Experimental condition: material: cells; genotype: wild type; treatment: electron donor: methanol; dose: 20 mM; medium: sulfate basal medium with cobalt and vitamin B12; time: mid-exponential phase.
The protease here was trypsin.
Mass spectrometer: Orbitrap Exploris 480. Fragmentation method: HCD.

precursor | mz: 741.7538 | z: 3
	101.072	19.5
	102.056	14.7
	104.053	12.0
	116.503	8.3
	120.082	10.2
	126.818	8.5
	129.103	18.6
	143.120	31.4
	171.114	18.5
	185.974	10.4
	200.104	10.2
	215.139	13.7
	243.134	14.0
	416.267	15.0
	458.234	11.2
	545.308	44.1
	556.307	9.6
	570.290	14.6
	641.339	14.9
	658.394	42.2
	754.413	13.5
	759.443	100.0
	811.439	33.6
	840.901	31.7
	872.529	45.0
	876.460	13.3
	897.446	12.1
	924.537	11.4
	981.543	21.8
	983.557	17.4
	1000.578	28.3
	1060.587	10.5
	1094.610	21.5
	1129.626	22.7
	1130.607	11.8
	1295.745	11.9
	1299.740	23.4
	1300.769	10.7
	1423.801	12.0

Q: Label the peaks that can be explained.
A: 101.072 is imm. Q | 102.056 is imm. E | 143.120 is a2 | 171.114 is b2 | 200.104 is int. AQ | 215.139 is int. LT | 243.134 is int. LE | 416.267 is y3 | 545.308 is y4 | 556.307 is y9-H2O^2 | 570.290 is b6 | 641.339 is b7 | 658.394 is y5 | 754.413 is b8 | 759.443 is y6 | 811.439 is b9 | 872.529 is y7 | 924.537 is b10 | 981.543 is b11 | 983.557 is y8-NH3 | 1000.578 is y8 | 1094.610 is b12 | 1129.626 is y9 | 1299.740 is y11

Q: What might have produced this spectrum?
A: AVAQAEALGIGLEQLTLEQLR
ID confidence: high, 99%